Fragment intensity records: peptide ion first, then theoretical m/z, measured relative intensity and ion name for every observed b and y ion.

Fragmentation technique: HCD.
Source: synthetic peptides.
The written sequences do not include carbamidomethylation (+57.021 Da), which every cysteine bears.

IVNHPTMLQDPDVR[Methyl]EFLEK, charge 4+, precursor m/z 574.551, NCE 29
147.113|13 y1
213.160|9 b2
276.155|8 y2
331.685|2 b6++
382.877|2 y9+++
464.262|4 b4
467.771|95 y7++
517.776|2 b9++
525.285|6 y8++
573.811|100 y9++
611.313|10 y15+++
631.325|20 y10++
657.000|7 y16+++
662.362|7 b6
695.014|24 y17+++
695.354|48 y11++
728.037|23 y18+++
730.864|2 b13++
751.896|15 y12++
793.403|21 b7
817.416|12 y13++
867.940|6 y14++
906.487|8 b8
916.467|35 y15++
1146.615|8 y9

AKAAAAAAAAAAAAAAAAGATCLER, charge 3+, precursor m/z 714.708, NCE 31
175.119|24 y1
200.139|6 b2
271.176|2 b3
304.162|5 y2
342.214|3 b4
349.203|5 b9++
384.722|11 b10++
413.251|9 b5
417.246|2 y3
420.240|34 b11++
455.759|66 b12++
484.288|9 b6
491.277|85 b13++
526.796|71 b14++
555.325|17 b7
562.315|48 b15++
577.276|12 y4
597.833|16 b16++
626.362|18 b8
633.352|6 b17++
678.324|23 y5
697.399|18 b9
723.362|4 y16++
749.361|21 y6
768.436|18 b10
783.423|4 b21++
794.399|2 y18++
806.383|100 y7
839.473|22 b11
863.439|2 b22++
877.420|54 y8
910.510|19 b12
936.473|2 y22++
948.457|45 y9
981.548|12 b13
1019.494|27 y10
1052.585|7 b14
1090.531|14 y11
1123.622|3 b15
1161.568|6 y12
1194.659|2 b16
1232.605|3 y13
1303.642|2 y14

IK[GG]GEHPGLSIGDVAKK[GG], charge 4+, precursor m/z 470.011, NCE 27
230.648|2 y3++
261.156|8 y1
280.182|5 y4++
337.695|13 y5++
340.180|6 b5++
345.186|3 b9+++
356.229|8 b2
366.206|2 y6++
367.880|3 y10+++
389.251|7 y2
400.231|5 y11+++
401.888|2 b11+++
413.251|1 b3
417.217|12 b7++
460.288|33 y3
473.759|22 b8++
488.932|3 y13+++
517.275|99 b9++
542.293|3 b4
551.317|3 y10++
559.356|10 y4
573.817|20 b10++
599.843|3 y11++
602.328|32 b11++
659.841|100 b12++
674.383|43 y5
679.352|56 b5
709.375|9 b13++
731.405|13 y6
732.894|4 y13++
744.894|5 b14++
833.426|3 b7
946.510|3 b8
1033.542|2 b9

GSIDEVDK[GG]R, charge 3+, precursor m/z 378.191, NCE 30
145.061|29 b2
175.119|24 y1
209.132|2 y2++
258.145|1 b3
316.180|8 y4++
373.172|3 b4
417.257|100 y2
438.215|8 y6++
532.284|96 y3
631.352|85 y4
760.395|34 y5
875.422|55 y6

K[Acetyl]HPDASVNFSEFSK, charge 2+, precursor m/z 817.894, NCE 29
147.113|9 y1
234.145|4 y2
308.172|100 b2
381.213|5 y3
597.288|4 y5
732.841|11 y13++
744.356|2 y6
858.399|7 y7
1115.537|9 y10
1327.616|75 y12

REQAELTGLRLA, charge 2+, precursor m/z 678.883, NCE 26
203.139|10 y2
286.151|14 b2
529.346|7 y5
577.817|100 b10++
614.289|35 b5
630.393|6 y6
634.359|51 b11++
727.373|17 b6
743.477|38 y7
828.421|14 b7
943.557|8 y9
998.527|16 b9
1071.616|16 y10
1200.658|16 y11

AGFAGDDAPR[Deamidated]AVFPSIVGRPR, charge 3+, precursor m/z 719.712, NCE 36
129.066|5 b2
175.119|8 y1
272.172|19 y2
276.134|100 b3
347.171|11 b4
441.269|24 y8++
485.294|17 y4
514.804|19 y9++
519.220|3 b6
564.338|13 y10++
584.363|9 y5
599.856|45 y11++
678.399|8 y12++
726.925|83 y13++
762.444|66 y14++
819.957|18 y15++
877.471|10 y16++
881.532|47 y8
905.982|57 y17++
941.500|25 y18++
1028.600|26 y9
1127.668|12 y10
1198.705|13 y11